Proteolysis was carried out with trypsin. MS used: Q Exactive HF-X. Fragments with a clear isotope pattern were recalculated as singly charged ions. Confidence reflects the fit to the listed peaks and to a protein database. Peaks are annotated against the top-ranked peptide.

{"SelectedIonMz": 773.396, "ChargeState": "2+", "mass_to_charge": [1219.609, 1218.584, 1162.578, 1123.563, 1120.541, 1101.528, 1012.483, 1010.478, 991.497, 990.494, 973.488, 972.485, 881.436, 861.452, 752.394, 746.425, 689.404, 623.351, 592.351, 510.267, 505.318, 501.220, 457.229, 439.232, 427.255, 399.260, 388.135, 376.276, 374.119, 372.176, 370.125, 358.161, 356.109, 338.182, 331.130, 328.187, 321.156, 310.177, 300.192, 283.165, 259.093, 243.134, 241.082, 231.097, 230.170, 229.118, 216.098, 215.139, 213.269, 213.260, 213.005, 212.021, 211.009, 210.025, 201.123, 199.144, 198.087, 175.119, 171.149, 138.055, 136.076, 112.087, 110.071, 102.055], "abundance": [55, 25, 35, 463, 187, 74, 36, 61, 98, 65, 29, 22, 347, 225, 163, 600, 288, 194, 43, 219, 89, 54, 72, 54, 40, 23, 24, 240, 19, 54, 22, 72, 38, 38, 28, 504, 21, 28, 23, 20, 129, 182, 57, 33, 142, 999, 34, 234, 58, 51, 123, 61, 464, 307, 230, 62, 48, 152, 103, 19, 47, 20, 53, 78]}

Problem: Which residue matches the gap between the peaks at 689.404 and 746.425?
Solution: Spacing 57.021 -> glycine (G), residue mass 57.021.

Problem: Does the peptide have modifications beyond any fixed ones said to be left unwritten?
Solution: Yes, it is modified: a TMT 6/10/11-plex tag on K12.

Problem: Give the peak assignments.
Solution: 102.055 is imm E, 171.149 is int(VV-CO), 199.144 is int(VV), 201.123 is a_2, 229.118 is b_2, 230.170 is tag ion, 231.097 is int(EE-CO), 241.082 is int(EE-H2O), 259.093 is int(EE), 300.192 is a_3, 310.177 is b_3-H2O, 328.187 is b_3, 356.109 is int(EED-H2O), 358.161 is int(VEE), 374.119 is int(EED), 376.276 is y_1, 399.260 is a_4, 427.255 is b_4, 457.229 is int(EVVE), 505.318 is y_2, 592.351 is y_3, 689.404 is y_4, 746.425 is y_5, 861.452 is y_6, 972.485 is y_7-H2O, 990.494 is y_7, 1101.528 is y_8-H2O

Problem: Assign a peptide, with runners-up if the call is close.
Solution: VEVVEEDGPSEK[TMT6plex] 99%

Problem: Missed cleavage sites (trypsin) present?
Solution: No site was missed.

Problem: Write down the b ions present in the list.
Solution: b2, b3 and b4.

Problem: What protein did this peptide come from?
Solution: Zinc finger protein 185 (ZNF185, O15231), residues 219 to 230.

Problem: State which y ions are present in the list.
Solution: y1, y2, y3, y4, y5, y6 and y7.